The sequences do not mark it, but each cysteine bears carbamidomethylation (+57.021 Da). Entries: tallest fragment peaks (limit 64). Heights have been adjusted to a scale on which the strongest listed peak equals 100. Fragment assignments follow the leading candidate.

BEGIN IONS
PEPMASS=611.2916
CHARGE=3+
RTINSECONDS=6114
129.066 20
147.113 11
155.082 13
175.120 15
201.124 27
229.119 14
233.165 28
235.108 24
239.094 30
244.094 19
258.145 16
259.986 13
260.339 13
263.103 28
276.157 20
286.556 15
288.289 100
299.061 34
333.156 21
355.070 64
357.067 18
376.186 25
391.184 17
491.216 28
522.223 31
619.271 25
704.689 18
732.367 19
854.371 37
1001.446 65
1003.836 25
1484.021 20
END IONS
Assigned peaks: {"129.066": "b2", "147.113": "y1", "244.094": "b3", "258.145": "y2-18", "276.157": "y2", "333.156": "internal-FGQ", "376.186": "internal-DFL", "391.184": "y3", "491.216": "internal-DFLD", "522.223": "y4", "619.271": "b6", "732.367": "b7", "854.371": "y7", "1001.446": "y8"}
Best candidate: GADFLDIVFGQFMDEK - near certain
Formula: C84H122N18O26S
Mass error: +1.7 ppm
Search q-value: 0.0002
Precursor neutral mass: 1830.853 Da
Order not fixed by the main ion series: G1-A2, F4-D6, G10-F12

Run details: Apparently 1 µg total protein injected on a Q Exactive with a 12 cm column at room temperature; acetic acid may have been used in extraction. Digest: trypsin. Fragmentation: HCD.